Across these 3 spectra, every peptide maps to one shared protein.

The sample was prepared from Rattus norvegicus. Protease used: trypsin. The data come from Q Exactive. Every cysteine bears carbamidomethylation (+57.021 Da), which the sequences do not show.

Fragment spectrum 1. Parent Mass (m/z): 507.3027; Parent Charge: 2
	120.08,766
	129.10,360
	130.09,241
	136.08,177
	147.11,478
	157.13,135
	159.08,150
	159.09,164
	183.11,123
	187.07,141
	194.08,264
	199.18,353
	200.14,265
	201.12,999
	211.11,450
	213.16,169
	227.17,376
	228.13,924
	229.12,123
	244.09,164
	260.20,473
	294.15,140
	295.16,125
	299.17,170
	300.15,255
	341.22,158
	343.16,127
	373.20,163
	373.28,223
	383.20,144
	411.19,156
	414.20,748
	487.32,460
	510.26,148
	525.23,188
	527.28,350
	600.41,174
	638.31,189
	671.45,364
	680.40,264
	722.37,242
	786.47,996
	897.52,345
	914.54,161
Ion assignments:
147.11  y(1)
260.20  y(2)
373.28  y(3)
487.32  y(4)
600.41  y(5)
671.45  y(6)
786.47  y(7)
914.54  y(8)
228.13  b(2)
343.16  b(3)
414.20  b(4)
527.28  b(5)
129.10  y(1)-H2O
130.09  y(1)-NH3
897.52  y(8)-NH3
211.11  b(2)-NH3
510.26  b(5)-NH3
200.14  a(2)
159.08  int(DA-CO)
187.07  int(DA)
199.18  int(IL-CO)
227.17  int(IL)
244.09  int(QD)
299.17  int(AIN)
341.22  int(INI)
Best candidate: VQDAINILK (firm, 99%)

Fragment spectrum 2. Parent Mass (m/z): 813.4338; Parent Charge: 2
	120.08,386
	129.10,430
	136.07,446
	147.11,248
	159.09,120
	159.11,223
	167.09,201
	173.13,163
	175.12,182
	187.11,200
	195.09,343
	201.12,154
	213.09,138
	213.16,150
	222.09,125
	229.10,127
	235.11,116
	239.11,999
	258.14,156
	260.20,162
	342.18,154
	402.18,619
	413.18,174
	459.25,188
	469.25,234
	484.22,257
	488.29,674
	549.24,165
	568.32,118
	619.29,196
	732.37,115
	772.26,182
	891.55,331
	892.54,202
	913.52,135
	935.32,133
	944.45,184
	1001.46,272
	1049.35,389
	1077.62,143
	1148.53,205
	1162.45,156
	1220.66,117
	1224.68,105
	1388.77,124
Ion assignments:
147.11  y(1)
469.25  y(4)
568.32  y(5)
891.55  y(8)
1077.62  y(9)
1224.68  y(10)
239.11  b(2)
402.18  b(3)
549.24  b(4)
129.10  y(1)-H2O
258.14  y(2)-NH3
120.08  Imm-F
136.07  Imm-Y
159.09  Imm-W
Best candidate: THYFWPLLVGHQK (firm, 99%)
Probable second peptide in the scan: DMHGDSEYNIMFGPDICGPGTK, 3+, precursor 814.34. Ions: y(5) 459.25, y(6) 619.29, y(7) 732.37, b(7) 772.26, b(8) 935.32, y(9) 944.45, b(10) 1162.45

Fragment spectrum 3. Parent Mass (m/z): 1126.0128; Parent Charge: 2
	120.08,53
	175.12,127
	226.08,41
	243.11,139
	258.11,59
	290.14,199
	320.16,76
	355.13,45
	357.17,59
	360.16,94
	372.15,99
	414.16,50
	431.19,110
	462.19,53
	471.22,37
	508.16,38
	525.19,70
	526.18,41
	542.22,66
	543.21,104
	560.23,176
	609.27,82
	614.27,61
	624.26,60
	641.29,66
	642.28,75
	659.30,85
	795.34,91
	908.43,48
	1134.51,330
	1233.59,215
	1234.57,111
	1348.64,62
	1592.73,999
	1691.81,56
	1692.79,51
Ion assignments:
175.12  y(1)
290.14  y(2)
462.19  y(4)
609.27  y(5)
795.34  y(6)
908.43  y(7)
1134.51  y(9)
1233.59  y(10)
1348.64  y(11)
1592.73  y(13)
1691.81  y(14)
431.19  b(4)
560.23  b(5)
659.30  b(6)
414.16  b(4)-NH3
542.22  b(5)-H2O
543.21  b(5)-NH3
641.29  b(6)-H2O
642.28  b(6)-NH3
243.11  int(NQ)
258.11  int(QE)
357.17  int(QEV)
360.16  int(PFD)
372.15  int(NQE)
471.22  int(NQEV)
120.08  Imm-F
Best candidate: TSNQEVPFDVPELWFGDDR (firm, 99%)

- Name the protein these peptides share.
  Leucine-rich PPR motif-containing protein, mitochondrial (Lrpprc, Q5SGE0).

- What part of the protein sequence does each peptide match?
  THYFWPLLVGHQK (438-450), VQDAINILK (763-771), TSNQEVPFDVPELWFGDDR (1001-1019).

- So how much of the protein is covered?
  The covered part amounts to 41 of 1392 residues (3%).